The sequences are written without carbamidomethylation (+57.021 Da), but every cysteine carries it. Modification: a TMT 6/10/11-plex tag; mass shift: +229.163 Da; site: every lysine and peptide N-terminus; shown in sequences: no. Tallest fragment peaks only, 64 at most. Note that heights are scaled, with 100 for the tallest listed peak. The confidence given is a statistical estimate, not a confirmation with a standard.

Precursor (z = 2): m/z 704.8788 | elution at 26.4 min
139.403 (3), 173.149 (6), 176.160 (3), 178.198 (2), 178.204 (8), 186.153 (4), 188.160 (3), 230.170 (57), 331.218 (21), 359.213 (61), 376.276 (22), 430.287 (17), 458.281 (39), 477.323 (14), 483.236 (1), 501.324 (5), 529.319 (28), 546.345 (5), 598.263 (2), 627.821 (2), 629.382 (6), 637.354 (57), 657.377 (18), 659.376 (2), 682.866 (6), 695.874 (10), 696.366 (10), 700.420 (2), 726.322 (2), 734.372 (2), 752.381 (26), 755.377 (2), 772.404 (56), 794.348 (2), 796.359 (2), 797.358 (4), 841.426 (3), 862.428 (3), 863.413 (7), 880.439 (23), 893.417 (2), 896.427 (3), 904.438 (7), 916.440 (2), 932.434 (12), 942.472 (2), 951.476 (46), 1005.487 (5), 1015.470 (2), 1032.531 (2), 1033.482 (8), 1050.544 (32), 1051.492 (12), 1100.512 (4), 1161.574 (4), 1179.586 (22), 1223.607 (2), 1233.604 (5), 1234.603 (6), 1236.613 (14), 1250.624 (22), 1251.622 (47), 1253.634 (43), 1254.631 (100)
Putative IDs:
#1 EVAQDCTK: almost certain
Modifications: only the fixed ones
Monoisotopic mass: 1407.7434 Da
Bonds covered: 7 of 7
Precursor neutral mass: 1407.743 Da
Order taken from the database: none
Fragment annotation: 230.17: tag ion; 331.22: a1+; 359.21: b1+; 376.28: y1+; 430.29: a2+; 458.28: b2+; 477.32: y2+; 501.32: a3+; 529.32: b3+; 629.38: a4+; 637.35: y3+; 657.38: b4+; 695.87: p-H2O++; 696.37: p-NH3++; 734.37: y4-H2O+; 752.38: y4+; 755.38: b5-NH3+; 772.40: b5+; 862.43: y5-H2O+; 863.41: y5-NH3+; 880.44: y5+; 904.44: a6+; 932.43: b6+; 951.48: y6+; 1005.49: a7+; 1015.47: b7-H2O+; 1032.53: y7-H2O+; 1033.48: b7+; 1050.54: y7+

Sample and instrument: The sample was obtained from Mus musculus. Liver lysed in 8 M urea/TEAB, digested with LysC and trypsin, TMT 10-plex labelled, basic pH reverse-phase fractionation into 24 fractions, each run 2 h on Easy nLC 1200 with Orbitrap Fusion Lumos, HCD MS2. Sample details: run type: fraction series; material: liver; genotype: Hlcs floxed; time: 24 h fasted; tmt mix: eGFP-injected control and iCre-injected Hlcs liver knockout; fraction: 21. The peptides result from digestion with trypsin. The spectra come from Orbitrap Fusion Lumos, and fragmentation was by HCD.